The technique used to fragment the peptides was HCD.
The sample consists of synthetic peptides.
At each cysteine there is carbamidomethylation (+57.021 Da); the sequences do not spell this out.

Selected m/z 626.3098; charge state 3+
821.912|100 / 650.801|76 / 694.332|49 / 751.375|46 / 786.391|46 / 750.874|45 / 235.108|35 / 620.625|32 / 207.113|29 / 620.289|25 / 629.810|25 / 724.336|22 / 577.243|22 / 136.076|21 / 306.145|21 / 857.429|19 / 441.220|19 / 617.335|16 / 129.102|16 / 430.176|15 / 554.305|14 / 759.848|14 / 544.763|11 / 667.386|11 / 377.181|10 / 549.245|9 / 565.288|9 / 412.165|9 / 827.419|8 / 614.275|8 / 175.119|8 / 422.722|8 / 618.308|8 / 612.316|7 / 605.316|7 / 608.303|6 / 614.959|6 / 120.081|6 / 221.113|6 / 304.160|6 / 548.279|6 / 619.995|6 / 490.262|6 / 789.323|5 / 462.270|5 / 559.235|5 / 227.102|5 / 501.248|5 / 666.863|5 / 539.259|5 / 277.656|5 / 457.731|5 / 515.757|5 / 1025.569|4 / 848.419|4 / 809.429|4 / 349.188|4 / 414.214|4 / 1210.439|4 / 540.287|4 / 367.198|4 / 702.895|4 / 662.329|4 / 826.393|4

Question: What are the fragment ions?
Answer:
* 175.12 = y1+ +R
* 304.16 = y2+ +E
* 422.72 = y7++
* 515.76 = y9++ +AD
* 565.29 = y10++ +V
* 629.81 = y11++ +E
* 694.33 = y12++ +E
* 750.87 = y13++ +L
* 786.39 = y14++ +A
* 821.91 = y15++ +A
* 548.28 = y15+++
* 857.43 = y16++ +A
* 235.11 = b2+ +YA
* 306.15 = b3+ +A
* 377.18 = b4+ +A
* 490.26 = b5+ +L
* 414.21 = y3-H2O+
* 827.42 = y7-NH3+
* 848.42 = y16-H2O++
* 207.11 = a2+
* 349.19 = a4+
* 462.27 = a5+
* 136.08 = imm Y
* 751.38 = y13++ M+1

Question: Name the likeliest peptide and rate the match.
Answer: YAAALEEVADGARQQER, very strong, 99%